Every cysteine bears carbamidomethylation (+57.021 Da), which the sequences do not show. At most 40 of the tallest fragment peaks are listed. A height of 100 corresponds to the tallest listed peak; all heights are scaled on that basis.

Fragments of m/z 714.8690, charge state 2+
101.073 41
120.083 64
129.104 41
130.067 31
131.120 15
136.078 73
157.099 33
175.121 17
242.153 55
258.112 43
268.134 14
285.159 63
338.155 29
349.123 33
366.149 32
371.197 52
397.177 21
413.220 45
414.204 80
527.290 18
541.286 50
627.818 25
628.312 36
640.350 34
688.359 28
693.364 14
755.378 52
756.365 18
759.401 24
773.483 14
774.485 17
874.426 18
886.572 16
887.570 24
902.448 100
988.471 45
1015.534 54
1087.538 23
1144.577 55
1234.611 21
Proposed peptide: [Carbamyl]-LQELFDVQHEK
Est. probability: 0.75
Other candidates: something else (prob. 0.25)
Measured neutral mass: 1427.723 Da
Fragment matches: 101.073 immonium Q | 120.083 immonium F | 129.104 a1 | 157.099 b1 | 258.112 int. QE | 268.134 b2-NH3 | 285.159 b2 | 371.197 int. QEL | 397.177 b3-NH3 | 413.220 y3 | 414.204 b3 | 527.290 b4 | 627.818 y10-H2O^2 | 628.312 y10-NH3^2 | 640.350 y5 | 755.378 y6 | 902.448 y7 | 1015.534 y8 | 1144.577 y9

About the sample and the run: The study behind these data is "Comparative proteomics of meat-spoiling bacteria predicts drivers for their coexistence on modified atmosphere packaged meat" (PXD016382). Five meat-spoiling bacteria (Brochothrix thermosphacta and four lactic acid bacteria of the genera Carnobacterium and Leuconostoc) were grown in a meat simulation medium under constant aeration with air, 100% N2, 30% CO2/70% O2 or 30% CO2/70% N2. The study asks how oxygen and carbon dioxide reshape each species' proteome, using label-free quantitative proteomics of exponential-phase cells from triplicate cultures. The sample: material: bacterial cells; medium: meat simulation medium; time: exponential growth phase. Proteins were digested with trypsin. Spectra were recorded on Q Exactive HF-X using HCD fragmentation.